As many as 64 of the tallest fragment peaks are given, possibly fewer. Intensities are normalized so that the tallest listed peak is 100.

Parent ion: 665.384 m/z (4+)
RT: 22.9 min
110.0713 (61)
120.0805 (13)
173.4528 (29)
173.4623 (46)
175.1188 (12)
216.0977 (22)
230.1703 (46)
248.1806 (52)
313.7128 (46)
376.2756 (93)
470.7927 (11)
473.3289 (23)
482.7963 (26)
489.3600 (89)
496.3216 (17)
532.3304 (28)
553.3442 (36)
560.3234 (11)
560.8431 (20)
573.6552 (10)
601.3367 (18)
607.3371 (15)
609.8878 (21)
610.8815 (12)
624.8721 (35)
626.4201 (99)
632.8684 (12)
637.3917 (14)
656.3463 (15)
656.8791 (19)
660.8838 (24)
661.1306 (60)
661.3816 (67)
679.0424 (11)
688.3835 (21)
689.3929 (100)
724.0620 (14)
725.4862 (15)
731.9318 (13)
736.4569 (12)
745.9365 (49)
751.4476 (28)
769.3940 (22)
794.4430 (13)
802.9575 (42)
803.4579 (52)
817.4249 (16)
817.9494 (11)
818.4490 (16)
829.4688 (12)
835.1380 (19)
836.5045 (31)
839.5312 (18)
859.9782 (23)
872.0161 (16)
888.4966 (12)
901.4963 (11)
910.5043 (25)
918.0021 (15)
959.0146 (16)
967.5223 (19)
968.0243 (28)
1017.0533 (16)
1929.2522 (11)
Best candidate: (tmt)-K(tmt)ETFVGQELNNTNVHLK(tmt), probability 99%
Mods: a TMT 6/10/11-plex tag on the N-terminus, a TMT 6/10/11-plex tag on K1 and a TMT 6/10/11-plex tag on K17; Molecular formula: C110[13C]12H199N28[15N]3O34; Explained intensity: 66%; Bond coverage: 13 of 16; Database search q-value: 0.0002; Species: Homo sapiens; Measured neutral mass: 2657.507 Da; Stretches of unproven order: K1-F4
Annotation: 689.3929 (b8++), 626.4201 (y3+), 376.2756 (y1+), 489.3600 (y2+), 661.3816 (precursor-NH3++++ isotope), 110.0713 (H immonium), 661.1306 (precursor-NH3++++), 803.4579 (b10++ isotope), 745.9365 (b9++), 313.7128 (y3++), 230.1703 (tag ion), 802.9575 (b10++), 624.8721 (b7++), 968.0243 (b13++ isotope), 532.3304 (b5++), 482.7963 (b4++), 910.5043 (b12++), 660.8838 (precursor-H2O++++), 859.9782 (b11++), 216.0977 (int. NT), 560.8431 (b6++), 967.5223 (b13++), 839.5312 (y5+), 1017.0533 (b14++), 959.0146 (b13-NH3++), 725.4862 (y4+), 724.0620 (b15+++), 120.0805 (F immonium), 794.4430 (b10-NH3++), 632.8684 (y9-NH3++), 901.4963 (b12-H2O++), 470.7927 (y6++)

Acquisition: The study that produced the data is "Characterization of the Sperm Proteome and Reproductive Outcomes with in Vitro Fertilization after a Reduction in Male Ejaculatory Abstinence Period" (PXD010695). The sample originates from Homo sapiens. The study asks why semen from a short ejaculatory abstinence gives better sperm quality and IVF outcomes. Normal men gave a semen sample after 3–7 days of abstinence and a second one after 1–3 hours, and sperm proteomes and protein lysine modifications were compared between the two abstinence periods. Experimental condition: material: sperm from semen; clinical group: normal. Digested with trypsin. Which instrument and fragmentation? Orbitrap Fusion and HCD.